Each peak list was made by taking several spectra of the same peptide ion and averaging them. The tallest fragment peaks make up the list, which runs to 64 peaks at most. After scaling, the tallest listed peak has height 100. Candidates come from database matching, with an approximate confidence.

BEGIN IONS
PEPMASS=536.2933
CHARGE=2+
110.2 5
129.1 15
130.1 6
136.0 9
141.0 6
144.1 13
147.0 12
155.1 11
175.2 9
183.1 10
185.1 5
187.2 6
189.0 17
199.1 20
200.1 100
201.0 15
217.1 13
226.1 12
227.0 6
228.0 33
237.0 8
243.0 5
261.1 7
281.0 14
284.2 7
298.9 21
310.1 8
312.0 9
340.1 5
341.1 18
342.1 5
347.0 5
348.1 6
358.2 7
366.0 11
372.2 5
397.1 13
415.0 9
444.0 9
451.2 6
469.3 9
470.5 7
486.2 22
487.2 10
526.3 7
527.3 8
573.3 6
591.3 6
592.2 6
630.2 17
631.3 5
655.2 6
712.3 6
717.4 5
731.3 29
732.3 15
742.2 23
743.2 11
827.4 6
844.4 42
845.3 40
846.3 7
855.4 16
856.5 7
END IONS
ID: NILTGSPQNK (99%)
Modifications: none
Formula: C45H78N14O16
Intensity explained: 43%
Bonds covered: 7 of 9
Peak identities: 147.0 = y1 | 200.1 = a2 | 228.0 = b2 | 243.0 = y2-H2O | 261.1 = y2 | 341.1 = b3 | 366.0 = y7++ | 372.2 = y3-NH3 | 486.2 = y4 | 487.2 = y4 isotope | 527.3 = precursor-H2O++ | 573.3 = y5 | 630.2 = y6 | 631.3 = y6 isotope | 731.3 = y7 | 732.3 = y7 isotope | 827.4 = y8-NH3 | 844.4 = y8

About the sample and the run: Source species: Zea mays. Ion dissociation was performed by HCD. Fragment tolerance: 0.5 m/z.